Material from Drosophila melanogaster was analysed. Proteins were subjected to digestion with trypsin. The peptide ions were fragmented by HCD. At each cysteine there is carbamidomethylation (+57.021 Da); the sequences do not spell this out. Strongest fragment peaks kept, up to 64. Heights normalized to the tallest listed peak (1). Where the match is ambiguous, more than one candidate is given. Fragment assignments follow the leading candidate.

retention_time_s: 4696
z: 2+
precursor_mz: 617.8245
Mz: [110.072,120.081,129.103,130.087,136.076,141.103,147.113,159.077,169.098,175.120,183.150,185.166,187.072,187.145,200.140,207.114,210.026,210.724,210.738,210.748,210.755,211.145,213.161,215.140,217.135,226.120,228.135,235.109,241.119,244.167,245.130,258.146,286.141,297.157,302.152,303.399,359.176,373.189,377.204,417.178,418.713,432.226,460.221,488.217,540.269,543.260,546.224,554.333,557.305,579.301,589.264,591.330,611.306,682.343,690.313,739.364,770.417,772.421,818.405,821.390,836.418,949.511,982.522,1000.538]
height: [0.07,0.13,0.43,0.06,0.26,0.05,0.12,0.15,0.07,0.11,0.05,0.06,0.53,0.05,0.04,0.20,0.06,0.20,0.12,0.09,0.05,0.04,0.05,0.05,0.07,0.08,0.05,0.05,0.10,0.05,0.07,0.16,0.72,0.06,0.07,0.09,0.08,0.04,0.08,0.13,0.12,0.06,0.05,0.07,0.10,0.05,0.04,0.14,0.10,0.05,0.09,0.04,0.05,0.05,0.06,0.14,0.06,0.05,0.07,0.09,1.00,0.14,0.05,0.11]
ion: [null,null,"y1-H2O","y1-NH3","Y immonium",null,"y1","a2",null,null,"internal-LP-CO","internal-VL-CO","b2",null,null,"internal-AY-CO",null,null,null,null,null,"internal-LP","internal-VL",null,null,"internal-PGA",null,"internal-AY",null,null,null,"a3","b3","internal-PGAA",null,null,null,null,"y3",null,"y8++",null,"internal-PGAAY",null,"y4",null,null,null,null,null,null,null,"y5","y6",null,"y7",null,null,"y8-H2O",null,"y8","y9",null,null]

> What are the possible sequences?
- DAVLPGAAYTEK, 0.99